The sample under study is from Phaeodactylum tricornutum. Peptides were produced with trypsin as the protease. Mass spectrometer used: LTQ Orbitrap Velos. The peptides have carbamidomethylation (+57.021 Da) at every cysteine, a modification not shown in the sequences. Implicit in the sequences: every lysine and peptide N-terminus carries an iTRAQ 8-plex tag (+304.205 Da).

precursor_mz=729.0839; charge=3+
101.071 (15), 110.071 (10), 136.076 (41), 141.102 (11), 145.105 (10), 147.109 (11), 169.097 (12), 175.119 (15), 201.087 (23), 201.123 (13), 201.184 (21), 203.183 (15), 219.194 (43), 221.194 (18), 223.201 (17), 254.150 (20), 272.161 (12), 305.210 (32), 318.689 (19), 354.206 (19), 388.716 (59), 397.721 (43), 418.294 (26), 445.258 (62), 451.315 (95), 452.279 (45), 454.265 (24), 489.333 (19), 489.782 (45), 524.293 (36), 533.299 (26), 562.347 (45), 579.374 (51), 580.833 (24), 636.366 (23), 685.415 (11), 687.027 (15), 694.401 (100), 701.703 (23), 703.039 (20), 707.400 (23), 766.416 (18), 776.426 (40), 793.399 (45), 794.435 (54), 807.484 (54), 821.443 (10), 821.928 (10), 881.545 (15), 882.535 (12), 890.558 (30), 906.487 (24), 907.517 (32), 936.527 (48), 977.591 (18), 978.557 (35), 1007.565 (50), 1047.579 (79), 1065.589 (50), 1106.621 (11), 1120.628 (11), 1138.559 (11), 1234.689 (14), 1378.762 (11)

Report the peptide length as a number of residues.
15 amino acid residues.

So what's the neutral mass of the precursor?
2184.230 Da, found by subtracting 1.00728 from the m/z and multiplying the difference by 3.

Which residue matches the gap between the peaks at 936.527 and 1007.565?
The gap equals 71.038 and corresponds to alanine (A), which has a residue mass of 71.037.

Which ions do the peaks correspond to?
y1 at 451.315, y2 at 579.374, y3 at 694.401, y4 at 807.484, y5 at 936.527, y6 at 1007.565, b1 at 418.294, b2 at 489.333, b3 at 636.366, b4 at 707.400, b5 at 794.435, b6 at 907.517, b7 at 978.557, b8 at 1065.589, b11 at 1378.762, y2-NH3 at 562.347, b5-H2O at 776.426, b8-H2O at 1047.579, internal AE at 201.087, internal SL at 201.123, internal ASL-H2O at 254.150, internal ASL at 272.161, immonium Q at 101.071, tag ion at 305.210

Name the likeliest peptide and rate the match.
LAM(ox)ASLASLAELDQK (99%)

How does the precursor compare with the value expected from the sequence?
The calculated m/z is 729.0835, so the error is +0.6 ppm.

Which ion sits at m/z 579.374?
The annotation at m/z 579.374 is y2, which stands for the last 2 residues (QK), charge 1+.